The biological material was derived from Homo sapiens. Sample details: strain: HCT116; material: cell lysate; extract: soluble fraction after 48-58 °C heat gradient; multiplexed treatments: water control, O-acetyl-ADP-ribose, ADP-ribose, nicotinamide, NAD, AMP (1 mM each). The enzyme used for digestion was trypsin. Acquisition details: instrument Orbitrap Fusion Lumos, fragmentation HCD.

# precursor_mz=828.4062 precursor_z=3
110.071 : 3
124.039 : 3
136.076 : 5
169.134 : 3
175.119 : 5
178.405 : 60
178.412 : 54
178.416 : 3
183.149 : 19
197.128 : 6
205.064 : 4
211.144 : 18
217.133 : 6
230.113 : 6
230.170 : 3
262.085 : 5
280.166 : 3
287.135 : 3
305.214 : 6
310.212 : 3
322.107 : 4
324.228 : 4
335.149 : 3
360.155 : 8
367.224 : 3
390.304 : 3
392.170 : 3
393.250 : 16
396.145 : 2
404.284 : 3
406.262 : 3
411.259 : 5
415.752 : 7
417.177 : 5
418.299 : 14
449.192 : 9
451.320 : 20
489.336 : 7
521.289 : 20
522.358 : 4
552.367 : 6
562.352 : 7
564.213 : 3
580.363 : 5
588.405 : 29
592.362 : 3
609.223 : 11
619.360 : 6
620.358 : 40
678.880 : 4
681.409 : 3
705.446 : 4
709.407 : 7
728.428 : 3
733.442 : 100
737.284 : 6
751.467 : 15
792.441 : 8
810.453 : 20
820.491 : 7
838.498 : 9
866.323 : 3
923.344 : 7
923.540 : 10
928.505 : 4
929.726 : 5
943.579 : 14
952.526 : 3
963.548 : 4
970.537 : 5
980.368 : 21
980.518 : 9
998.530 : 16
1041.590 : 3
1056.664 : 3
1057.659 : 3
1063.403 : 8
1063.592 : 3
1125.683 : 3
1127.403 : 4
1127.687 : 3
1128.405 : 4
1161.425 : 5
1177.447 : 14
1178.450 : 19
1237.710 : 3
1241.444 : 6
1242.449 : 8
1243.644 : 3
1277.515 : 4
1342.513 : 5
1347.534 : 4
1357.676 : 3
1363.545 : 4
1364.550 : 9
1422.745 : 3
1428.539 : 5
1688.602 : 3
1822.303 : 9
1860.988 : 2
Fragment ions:
175.119 → y1+
335.149 → y2+
392.170 → y3+
449.192 → y4+
609.223 → y5+
737.284 → y6+
866.323 → y7+
923.344 → y8+
980.368 → y9+
1127.403 → y10+
1241.444 → y11+
406.262 → b1+
521.289 → b2+
620.358 → b3+
733.442 → b4+
943.579 → b6+
1056.664 → b7+
1063.403 → y10-CH4SO+
1177.447 → y11-CH4SO+
1363.545 → y13-CH4SO+
1125.683 → b8-H2O+
592.362 → a3+
705.446 → a4+
262.085 → internal M[Oxidation]GG
310.212 → internal VIP
324.228 → internal IPL
411.259 → internal PLLS
305.214 → intact tag
1057.659 → b7+ isotope
1128.405 → y10+ isotope
1178.450 → y11-CH4SO+ isotope
1242.449 → y11+ isotope
Assignment: [TMTpro]-TDVIPLLSVNM[Oxidation]GGEQC[Carbamidomethyl]GGC[Carbamidomethyl]R (99%)
PTMs: a TMTpro tag on the N-terminus, oxidation on M11, carbamidomethylation on C16 and carbamidomethylation on C19
Calculated mass: 2482.1939 Da
Mass error: +1.2 ppm
Explained intensity: 39%
Backbone bonds with an ion: 17 of 19
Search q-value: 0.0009
Protein match: Pleckstrin homology domain-containing family M member 2 (PLEKHM2, Q8IWE5)
Residues: 811-830
Precursor neutral mass: 2482.197 Da
Order not fixed by the main ion series: P5-L6, S8-V9